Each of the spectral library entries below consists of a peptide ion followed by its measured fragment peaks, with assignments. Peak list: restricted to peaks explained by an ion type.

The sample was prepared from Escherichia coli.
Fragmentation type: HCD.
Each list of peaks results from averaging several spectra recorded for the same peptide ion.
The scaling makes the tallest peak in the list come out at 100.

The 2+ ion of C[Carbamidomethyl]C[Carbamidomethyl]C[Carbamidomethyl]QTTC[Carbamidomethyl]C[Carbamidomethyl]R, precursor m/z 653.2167
697.2752 : 100.00 (y5) | 596.2249 : 92.97 (y4) | 495.1801 : 80.76 (y3) | 335.1502 : 61.52 (y2) |
175.1190 : 54.69 (y1) | 133.0429 : 27.83 (a1) | 808.3114 : 23.78 (y6-NH3) | 692.1947 : 19.43 (b5-H2O) |
968.3332 : 17.00 (y7-NH3) | 101.0716 : 8.82 (imm(Q))
Posterior probability: 0.99

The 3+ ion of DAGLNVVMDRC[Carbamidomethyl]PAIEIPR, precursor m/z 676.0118
244.0926 : 100.00 (b3) | 728.8725 : 96.19 (y12 2+) | 835.4284 : 91.36 (y14 2+) | 187.0712 : 57.86 (b2) |
159.0764 : 54.39 (a2) | 679.3382 : 43.55 (y11 2+) | 556.3057 : 40.26 (y9 2+) | 778.4076 : 37.21 (y13 2+) |
454.1925 : 36.04 (b5-NH3) | 920.4817 : 34.20 (y16 2+) | 385.2560 : 32.93 (y3) | 175.1189 : 32.06 (y1) |
795.4719 : 21.33 (y7) | 255.1450 : 21.26 (y2-NH3) | 272.1713 : 20.13 (y2) | 143.1178 : 17.80 (int. GL-CO) |
339.1656 : 17.21 (b4-H2O) | 329.1816 : 16.32 (a4) | 228.1340 : 16.09 (int. LN) | 514.2983 : 15.48 (y4) |
627.3811 : 15.09 (y5) | 553.2602 : 14.87 (b6-NH3) | 285.1557 : 13.84 (int. GLN) | 357.1766 : 13.45 (b4) |
157.1334 : 13.35 (int. AI-CO) | 186.1235 : 12.94 (int. NV-CO) | 214.1183 : 12.90 (int. NV) | 613.8179 : 12.59 (y10 2+) |
171.1126 : 12.12 (int. GL) | 955.4978 : 10.92 (y8) | 570.2868 : 10.85 (b6) | 185.1281 : 10.11 (int. AI) |
826.9140 : 9.97 (y14-NH3 2+) | 169.0969 : 9.34 (int. PA) | 891.9675 : 9.11 (y15 2+) | 471.2188 : 8.95 (b5) |
242.1496 : 7.95 (int. AGL) | 141.1021 : 6.82 (int. PA-CO) | 158.0922 : 5.23 (y1-NH3)
Posterior probability: 0.99

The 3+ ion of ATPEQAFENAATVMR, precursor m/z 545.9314
120.0809 : 100.00 (imm(F)) | 506.2754 : 53.47 (y4) | 175.1188 : 48.58 (y1) | 577.3122 : 48.22 (y5) |
355.1608 : 28.71 (int. PEQ) | 145.0971 : 23.86 (a2) | 426.1976 : 20.92 (int. PEQA) | 173.0920 : 19.46 (b2) |
226.1185 : 16.39 (int. AAT-H2O) | 648.3492 : 16.28 (y6) | 762.3914 : 16.19 (y7) | 306.1597 : 14.01 (y2) |
289.1328 : 11.90 (y2-NH3) | 158.0924 : 11.18 (y1-NH3) | 573.2660 : 10.70 (int. PEQAF) | 244.1287 : 10.09 (int. AAT) |
891.4344 : 9.63 (y8) | 702.3082 : 8.84 (int. PEQAFE) | 1038.5013 : 7.68 (y9)
Posterior probability: 0.99